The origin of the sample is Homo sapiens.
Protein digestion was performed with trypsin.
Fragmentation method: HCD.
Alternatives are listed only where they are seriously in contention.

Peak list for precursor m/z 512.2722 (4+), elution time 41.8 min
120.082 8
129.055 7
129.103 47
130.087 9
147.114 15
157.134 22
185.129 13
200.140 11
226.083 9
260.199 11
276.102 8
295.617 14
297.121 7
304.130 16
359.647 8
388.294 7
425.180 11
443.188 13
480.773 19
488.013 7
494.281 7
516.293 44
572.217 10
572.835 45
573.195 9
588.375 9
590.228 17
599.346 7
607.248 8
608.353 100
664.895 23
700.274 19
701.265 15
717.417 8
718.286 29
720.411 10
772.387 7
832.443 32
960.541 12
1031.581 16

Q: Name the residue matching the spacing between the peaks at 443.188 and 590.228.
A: The two peaks differ by 147.040; this matches methionine (M) with oxidation, residue mass 147.035.

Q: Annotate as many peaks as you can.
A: {"y1 +K": 147.11, "y2 +I": 260.20, "y3 +K": 388.29, "y5 +AE": 588.38, "y6 +E": 717.42, "y7 +D": 832.44, "y8 +K": 960.54, "y8^2+": 480.77, "y9 +A": 1031.58, "y9^2+": 516.29, "y10^2+ +I": 572.84, "y11^2+ +A": 608.35, "y12^2+ +L": 664.90, "b4": 443.19, "b5 +M(ox)": 590.23, "b6 +Q": 718.29, "y1-H2O": 129.10, "y1-NH3": 130.09, "y11-H2O^2+": 599.35, "y13-NH3^2+": 720.41, "b2-NH3": 226.08, "b3-NH3": 297.12, "b4-H2O": 425.18, "b5-H2O": 572.22, "b5-NH3": 573.20, "b6-H2O": 700.27, "b6-NH3": 701.27, "internal-LA-CO": 157.13, "internal-LA": 185.13, "internal-AK": 200.14, "internal-M(ox)Q": 276.10}

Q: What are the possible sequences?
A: QNAEM(ox)QLAIAKDEAEKIK, 99%

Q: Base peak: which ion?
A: m/z 608.353 = y11^2+; the last 11 residues (AIAKDEAEKIK), charge 2+.

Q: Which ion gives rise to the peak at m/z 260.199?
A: Ion: y2. m/z: 260.199. Corresponds to the last 2 residues (IK), charge 1+.

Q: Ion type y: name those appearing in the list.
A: y1, y2, y3, y5, y6, y7, y8, y9, y10, y11 and y12.